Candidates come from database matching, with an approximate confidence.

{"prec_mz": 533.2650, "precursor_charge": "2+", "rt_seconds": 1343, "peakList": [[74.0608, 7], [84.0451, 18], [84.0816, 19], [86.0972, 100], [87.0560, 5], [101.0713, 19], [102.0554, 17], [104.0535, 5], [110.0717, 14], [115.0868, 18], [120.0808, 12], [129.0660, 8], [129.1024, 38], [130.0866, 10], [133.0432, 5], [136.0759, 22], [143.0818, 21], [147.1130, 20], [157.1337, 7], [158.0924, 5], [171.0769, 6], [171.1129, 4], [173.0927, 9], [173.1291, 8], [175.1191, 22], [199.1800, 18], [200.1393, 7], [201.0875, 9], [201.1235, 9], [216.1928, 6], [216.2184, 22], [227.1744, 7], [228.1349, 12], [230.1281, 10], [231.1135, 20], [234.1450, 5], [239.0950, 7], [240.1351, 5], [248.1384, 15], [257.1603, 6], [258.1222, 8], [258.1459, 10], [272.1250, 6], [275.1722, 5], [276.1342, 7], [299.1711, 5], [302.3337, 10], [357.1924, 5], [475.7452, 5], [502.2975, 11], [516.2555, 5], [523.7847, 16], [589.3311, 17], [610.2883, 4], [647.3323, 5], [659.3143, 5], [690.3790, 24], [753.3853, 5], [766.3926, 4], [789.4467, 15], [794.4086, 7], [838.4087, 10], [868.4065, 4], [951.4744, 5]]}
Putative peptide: AAEFADNISK, confident
Precursor error: +1.5 ppm
Intensity explained: 39%
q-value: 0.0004
Observed mass: 1064.515 Da
Annotated peaks: 84.0451 = imm(E-H2O), 84.0816 = imm(K-NH3), 86.0972 = imm(L/I), 87.0560 = imm(N), 102.0554 = imm(E), 115.0868 = a2, 120.0808 = imm(F), 129.1024 = y1-H2O, 130.0866 = y1-NH3, 143.0818 = b2, 147.1130 = y1, 234.1450 = y2, 272.1250 = b3, 647.3323 = y6, 794.4086 = y7

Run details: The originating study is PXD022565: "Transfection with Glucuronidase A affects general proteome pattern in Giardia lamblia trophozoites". The origin of the sample is Giardia duodenalis assemblage B. Experimental condition: strain: WBC6; material: trophozoites; genotype: wild type (untransfected); medium: modified TYI-S-33. Digestion enzyme: trypsin. Spectra from Q Exactive HF, fragmentation method HCD.